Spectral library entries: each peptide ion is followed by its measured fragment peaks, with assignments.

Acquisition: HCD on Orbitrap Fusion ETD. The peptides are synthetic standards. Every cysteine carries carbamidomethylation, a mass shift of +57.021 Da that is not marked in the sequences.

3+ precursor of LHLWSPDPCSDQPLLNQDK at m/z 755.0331
115.086, 748
133.042, 527 [immonium C(cam)]
183.149, 640 [internal-PL-28]
211.143, 536 [internal-PL]
213.087, 995 [internal-PD]
230.096, 1040 [internal-PC-28]
234.123, 500
251.150, 3633 [b2]
258.090, 1278 [internal-PC]
262.141, 899 [y2]
364.234, 4172 [b3]
390.197, 537 [y3]
414.234, 2152 [y7^2+]
442.138, 464
460.148, 1449 [internal-DPCS]
469.258, 537 [y8-18^2+]
477.177, 747
486.257, 798
487.215, 605 [y4-17]
504.241, 2915 [y4]
522.318, 567 [a4]
550.313, 1609 [b4]
588.207, 1360 [internal-PCSDQ]
617.326, 2659 [y5]
619.334, 1373 [b5-18]
637.345, 3088 [b5]
681.354, 619 [internal-PLLNQD]
699.332, 505
707.836, 2129 [y12^2+]
730.411, 1284 [y6]
810.435, 581 [y7-17]
827.462, 10000 [y7]
849.424, 5640 [b7]
938.491, 1731 [y8-17]
955.522, 466 [y8]
1070.546, 725 [y9]
1106.513, 843 [b9]
1157.581, 1512 [y10]
1308.576, 547 [b11]
1436.631, 551 [b12]
Estimated confidence: 99%